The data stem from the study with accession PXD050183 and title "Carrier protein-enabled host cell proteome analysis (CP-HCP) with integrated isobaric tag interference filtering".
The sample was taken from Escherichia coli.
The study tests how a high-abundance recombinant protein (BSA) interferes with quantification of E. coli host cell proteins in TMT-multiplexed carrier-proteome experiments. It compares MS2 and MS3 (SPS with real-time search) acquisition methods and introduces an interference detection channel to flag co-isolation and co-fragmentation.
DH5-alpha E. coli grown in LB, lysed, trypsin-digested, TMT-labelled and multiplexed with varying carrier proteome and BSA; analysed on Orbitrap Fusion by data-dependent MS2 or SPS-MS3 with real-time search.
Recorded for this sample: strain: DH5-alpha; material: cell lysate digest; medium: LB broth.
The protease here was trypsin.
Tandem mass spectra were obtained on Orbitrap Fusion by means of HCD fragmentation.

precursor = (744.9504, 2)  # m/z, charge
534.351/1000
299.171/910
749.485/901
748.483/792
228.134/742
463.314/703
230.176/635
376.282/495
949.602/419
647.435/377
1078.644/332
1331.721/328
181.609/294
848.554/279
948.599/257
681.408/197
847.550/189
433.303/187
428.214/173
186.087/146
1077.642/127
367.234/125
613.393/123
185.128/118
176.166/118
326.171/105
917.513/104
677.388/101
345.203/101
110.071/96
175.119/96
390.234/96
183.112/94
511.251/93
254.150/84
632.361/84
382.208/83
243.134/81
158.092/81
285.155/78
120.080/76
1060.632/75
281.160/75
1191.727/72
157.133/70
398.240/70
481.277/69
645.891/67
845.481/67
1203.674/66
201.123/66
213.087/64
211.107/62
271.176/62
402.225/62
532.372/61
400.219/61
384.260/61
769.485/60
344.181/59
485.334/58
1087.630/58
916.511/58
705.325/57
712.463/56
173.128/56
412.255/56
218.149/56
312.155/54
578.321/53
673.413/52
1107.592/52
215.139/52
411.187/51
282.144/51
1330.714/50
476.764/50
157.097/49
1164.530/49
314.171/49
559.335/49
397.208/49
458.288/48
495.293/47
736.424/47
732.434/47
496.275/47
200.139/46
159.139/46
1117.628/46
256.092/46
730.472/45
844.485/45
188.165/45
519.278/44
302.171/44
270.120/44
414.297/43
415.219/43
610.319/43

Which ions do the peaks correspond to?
{"y3": 534.35, "b3": 299.17, "y5": 748.48, "b2": 228.13, "y2": 463.31, "y1": 376.28, "y4": 647.44, "y7": 948.60, "y6": 847.55, "int NALE": 428.21, "int NA": 186.09, "y8": 1077.64, "int AL": 185.13, "int LET-H2O": 326.17, "int TV-H2O": 183.11, "int LE": 243.13, "int NA-CO": 158.09, "y8-NH3": 1060.63, "b3-H2O": 281.16, "int AL-CO": 157.13, "int TV": 201.12, "b2-NH3": 211.11, "a3": 271.18, "a4": 384.26, "int LET": 344.18, "int TV-CO": 173.13, "b4": 412.26, "int TI": 215.14, "b3-NH3": 282.14, "int ALE": 314.17, "precursor-NH3²⁺": 736.42, "a2": 200.14, "y5-H2O": 730.47, "int TVT": 302.17, "int ALET": 415.22}

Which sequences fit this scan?
INALETVTIASK[TMT6plex]
Confidence: confident, 99%
Alternatives: n/a

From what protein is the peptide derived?
Large ribosomal subunit protein bL9 (rplI, P0A7R3), residues 72 to 83.

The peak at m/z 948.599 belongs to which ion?
m/z 948.599 = y7; the last 7 residues (TVTIASK), charge 1+.

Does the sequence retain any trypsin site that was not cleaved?
None.